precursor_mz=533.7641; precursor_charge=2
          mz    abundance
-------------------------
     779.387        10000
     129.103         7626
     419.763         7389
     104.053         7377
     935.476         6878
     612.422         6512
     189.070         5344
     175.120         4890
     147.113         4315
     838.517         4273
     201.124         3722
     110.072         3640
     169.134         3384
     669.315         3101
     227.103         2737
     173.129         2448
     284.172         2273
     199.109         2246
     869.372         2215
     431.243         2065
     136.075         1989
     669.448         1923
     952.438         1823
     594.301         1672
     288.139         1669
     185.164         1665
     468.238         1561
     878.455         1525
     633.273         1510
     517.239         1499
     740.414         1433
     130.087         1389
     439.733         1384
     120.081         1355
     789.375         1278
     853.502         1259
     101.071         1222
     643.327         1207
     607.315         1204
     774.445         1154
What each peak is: {"101.071": "immonium Q", "104.053": "immonium M", "110.072": "immonium H", "120.081": "immonium F", "129.103": "y1-H2O", "130.087": "y1-NH3", "136.075": "immonium Y", "147.113": "y1", "189.070": "b2", "284.172": "y2", "288.139": "b3", "431.243": "y3", "439.733": "y7^2", "468.238": "y8^2", "594.301": "y4", "779.387": "y6", "878.455": "y7", "935.476": "y8"}
Likeliest peptide: MGVGQYFHK (confident, 99%)
Monoisotopic mass: 1065.5066 Da
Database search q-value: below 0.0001
Protein match: Dimethyl sulfoxide reductase DmsA (DEACI_1722, A0A8S0WHC7)
Residues: 595-603
Measured neutral mass: 1065.514 Da
Order not shown by the fragments: G4-Q5

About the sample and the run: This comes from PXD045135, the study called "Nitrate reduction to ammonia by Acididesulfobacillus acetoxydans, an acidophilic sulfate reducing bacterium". Derived from Acididesulfobacillus acetoxydans. Recorded for this sample: strain: DSM 29876; material: cells; medium: anoxic basal medium with glycerol and yeast extract; time: mid-exponential phase; treatment: nitrate as electron acceptor (20 mM nitrate). Protease: trypsin. Fragmentation was carried out by HCD, with Orbitrap Exploris 480 as the instrument.